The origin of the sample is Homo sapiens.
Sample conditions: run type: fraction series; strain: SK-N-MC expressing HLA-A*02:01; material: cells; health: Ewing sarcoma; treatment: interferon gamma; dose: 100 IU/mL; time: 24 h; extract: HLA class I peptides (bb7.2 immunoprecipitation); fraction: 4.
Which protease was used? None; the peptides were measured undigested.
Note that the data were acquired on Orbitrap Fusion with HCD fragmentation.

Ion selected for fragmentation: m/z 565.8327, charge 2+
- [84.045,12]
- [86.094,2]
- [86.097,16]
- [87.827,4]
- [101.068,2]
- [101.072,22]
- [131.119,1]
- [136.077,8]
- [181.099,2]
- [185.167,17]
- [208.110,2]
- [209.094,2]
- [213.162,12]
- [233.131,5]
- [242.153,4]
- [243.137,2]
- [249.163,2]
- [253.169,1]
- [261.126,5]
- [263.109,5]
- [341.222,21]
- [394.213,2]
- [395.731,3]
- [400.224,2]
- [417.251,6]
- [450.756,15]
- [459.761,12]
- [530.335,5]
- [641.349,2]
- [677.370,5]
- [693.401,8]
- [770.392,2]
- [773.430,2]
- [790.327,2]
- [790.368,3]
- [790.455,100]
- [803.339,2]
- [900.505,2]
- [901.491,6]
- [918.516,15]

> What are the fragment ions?
* 84.05 = imm(E-H2O)
* 86.10 = imm(L/I)
* 101.07 = imm(Q)
* 136.08 = imm(Y)
* 185.17 = a2+
* 213.16 = b2+
* 233.13 = PY-CO internal
* 242.15 = LQ internal
* 243.14 = y2-H2O+
* 261.13 = PY internal
* 341.22 = b3+
* 395.73 = y6++
* 400.22 = y3-NH3+
* 417.25 = y3+
* 450.76 = y7-H2O++
* 459.76 = y7++
* 530.34 = y4+
* 693.40 = y5+
* 773.43 = y6-NH3+
* 790.46 = y6+
* 900.51 = y7-H2O+
* 901.49 = y7-NH3+
* 918.52 = y7+

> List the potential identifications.
VLQPYLREL
Posterior probability: 0.99

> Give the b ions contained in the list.
b2 and b3.

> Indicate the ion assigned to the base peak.
The ion y6+ accounts for m/z 790.455: the last 6 residues (PYLREL), charge 1+.

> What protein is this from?
E3 ubiquitin-protein ligase UBR5 (UBR5, O95071), residues 1097 to 1105.

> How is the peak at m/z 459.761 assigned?
At m/z 459.761: y7++, corresponding to the last 7 residues (QPYLREL), charge 2+.